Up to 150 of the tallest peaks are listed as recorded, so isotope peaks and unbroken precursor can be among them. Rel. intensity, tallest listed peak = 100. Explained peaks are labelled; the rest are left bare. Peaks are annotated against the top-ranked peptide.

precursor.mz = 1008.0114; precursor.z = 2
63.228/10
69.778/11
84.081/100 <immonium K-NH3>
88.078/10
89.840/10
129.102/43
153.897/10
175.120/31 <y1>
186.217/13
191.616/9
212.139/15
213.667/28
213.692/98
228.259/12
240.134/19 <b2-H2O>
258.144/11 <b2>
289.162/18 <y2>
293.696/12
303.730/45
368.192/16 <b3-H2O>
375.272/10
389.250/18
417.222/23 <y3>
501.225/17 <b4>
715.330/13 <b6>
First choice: KEQDVDAATGGIQTALQNR (prob. 90%)
Modified residues: none
Chemical formula: C82H139N27O32
Mass error: +0.1 ppm
Intensity explained: 41%
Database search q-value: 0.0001
Neutral mass: 2014.008 Da

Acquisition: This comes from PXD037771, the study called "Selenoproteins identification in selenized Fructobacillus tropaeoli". Source species: Fructobacillus tropaeoli. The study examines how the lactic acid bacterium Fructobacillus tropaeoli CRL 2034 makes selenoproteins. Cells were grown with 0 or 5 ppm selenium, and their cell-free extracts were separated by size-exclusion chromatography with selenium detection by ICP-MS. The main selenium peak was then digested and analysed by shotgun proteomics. Sample details: strain: CRL 2034; material: cell-free extract; medium: MRSf; time: 24 h growth; extract: size-exclusion chromatography selenium peak fraction, trypsin digest. The peptides result from digestion with trypsin. MS instrument: Q Exactive HF | fragmentation: HCD.